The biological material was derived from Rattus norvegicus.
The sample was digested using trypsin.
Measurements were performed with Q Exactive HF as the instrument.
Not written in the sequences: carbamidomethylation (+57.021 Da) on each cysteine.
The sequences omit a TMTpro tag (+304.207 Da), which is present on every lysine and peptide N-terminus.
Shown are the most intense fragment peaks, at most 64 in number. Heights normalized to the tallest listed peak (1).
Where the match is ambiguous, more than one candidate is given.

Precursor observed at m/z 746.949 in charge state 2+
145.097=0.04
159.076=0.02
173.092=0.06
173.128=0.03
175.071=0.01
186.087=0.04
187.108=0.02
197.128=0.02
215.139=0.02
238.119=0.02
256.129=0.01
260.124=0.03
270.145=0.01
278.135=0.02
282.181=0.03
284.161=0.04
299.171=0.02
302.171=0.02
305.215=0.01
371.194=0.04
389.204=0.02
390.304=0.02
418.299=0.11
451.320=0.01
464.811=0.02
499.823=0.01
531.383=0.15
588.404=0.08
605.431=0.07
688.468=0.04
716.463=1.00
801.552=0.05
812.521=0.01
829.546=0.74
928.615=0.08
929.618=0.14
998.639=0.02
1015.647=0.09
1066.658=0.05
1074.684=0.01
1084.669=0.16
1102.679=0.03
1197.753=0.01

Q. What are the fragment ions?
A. y3 +TAS at 278.135, b1 +L at 418.299, b2 +I at 531.383, b3 +G at 588.404, b4 +Q at 716.463, b5 +I at 829.546, b6 +V at 928.615, b7 +S at 1015.647, b8 +S at 1102.679, y2-H2O at 159.076, y3-H2O at 260.124, b5-NH3 at 812.521, b8-H2O at 1084.669, b9-H2O at 1197.753, a1 at 390.304, a4 at 688.468, a5 at 801.552, a8 at 1074.684, internal TA-CO at 145.097, internal TA at 173.092, internal SS at 175.071, internal GQ at 186.087, internal VS at 187.108, internal IT-H2O at 197.128, internal IT at 215.139, internal SIT-H2O at 284.161, internal IGQ at 299.171, internal SIT at 302.171, internal SSIT at 389.204, intact tag at 305.215

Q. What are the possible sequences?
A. LIGQIVSSITAS (99%)

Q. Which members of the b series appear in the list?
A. b1, b2, b3, b4, b5, b6, b7 and b8.